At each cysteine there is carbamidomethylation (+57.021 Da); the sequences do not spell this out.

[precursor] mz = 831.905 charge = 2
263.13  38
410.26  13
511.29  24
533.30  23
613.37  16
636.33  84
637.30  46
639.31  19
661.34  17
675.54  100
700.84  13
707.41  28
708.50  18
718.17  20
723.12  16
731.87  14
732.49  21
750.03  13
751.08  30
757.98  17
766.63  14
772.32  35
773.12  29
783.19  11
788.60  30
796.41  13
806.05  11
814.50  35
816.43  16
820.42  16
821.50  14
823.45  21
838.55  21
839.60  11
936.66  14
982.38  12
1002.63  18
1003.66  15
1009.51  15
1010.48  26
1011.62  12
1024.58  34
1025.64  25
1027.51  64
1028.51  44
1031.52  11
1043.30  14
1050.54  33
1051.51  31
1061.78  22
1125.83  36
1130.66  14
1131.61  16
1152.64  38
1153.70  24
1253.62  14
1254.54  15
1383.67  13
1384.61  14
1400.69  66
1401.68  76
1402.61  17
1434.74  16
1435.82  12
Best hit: VSVLDVNDNAPEFPF - very high
Mods: none
Intensity explained: 32%
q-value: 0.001
Protein: Cadherin-related family member 5 (CDHR5, Q9HBB8)
Protein's organism: Homo sapiens
Peaks accounted for:
263.13  38 "y2"
410.26  13 "y3"
511.29  24 "unassigned"
533.30  23 "unassigned"
613.37  16 "b6"
636.33  84 "y5"
637.30  46 "y5 13C"
639.31  19 "unassigned"
661.34  17 "unassigned"
675.54  100 "unassigned"
700.84  13 "unassigned"
707.41  28 "y6"
708.50  18 "unassigned"
718.17  20 "unassigned"
723.12  16 "unassigned"
731.87  14 "unassigned"
732.49  21 "unassigned"
750.03  13 "unassigned"
751.08  30 "unassigned"
757.98  17 "unassigned"
766.63  14 "unassigned"
772.32  35 "unassigned"
773.12  29 "unassigned"
783.19  11 "unassigned"
788.60  30 "unassigned"
796.41  13 "unassigned"
806.05  11 "unassigned"
814.50  35 "unassigned"
816.43  16 "unassigned"
820.42  16 "unassigned"
821.50  14 "unassigned"
823.45  21 "unassigned"
838.55  21 "unassigned"
839.60  11 "unassigned"
936.66  14 "unassigned"
982.38  12 "unassigned"
1002.63  18 "unassigned"
1003.66  15 "unassigned"
1009.51  15 "b10-H2O"
1010.48  26 "b10-NH3"
1011.62  12 "b10-NH3 13C"
1024.58  34 "unassigned"
1025.64  25 "unassigned"
1027.51  64 "b10"
1028.51  44 "b10 13C"
1031.52  11 "unassigned"
1043.30  14 "unassigned"
1050.54  33 "y9"
1051.51  31 "unassigned"
1061.78  22 "unassigned"
1125.83  36 "unassigned"
1130.66  14 "unassigned"
1131.61  16 "unassigned"
1152.64  38 "unassigned"
1153.70  24 "unassigned"
1253.62  14 "b12"
1254.54  15 "unassigned"
1383.67  13 "b13-NH3"
1384.61  14 "unassigned"
1400.69  66 "b13"
1401.68  76 "unassigned"
1402.61  17 "unassigned"
1434.74  16 "unassigned"
1435.82  12 "unassigned"

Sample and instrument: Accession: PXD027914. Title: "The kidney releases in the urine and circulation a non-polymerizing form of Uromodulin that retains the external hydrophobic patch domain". Species: Homo sapiens. Experimental condition: method: Orbitrap Fusion Lumos, chymotrypsin digest, CID. Cleavage enzyme: chymotrypsin. The peptide ions were fragmented by CID. The fragment scans are low resolution (about ±0.5 m/z).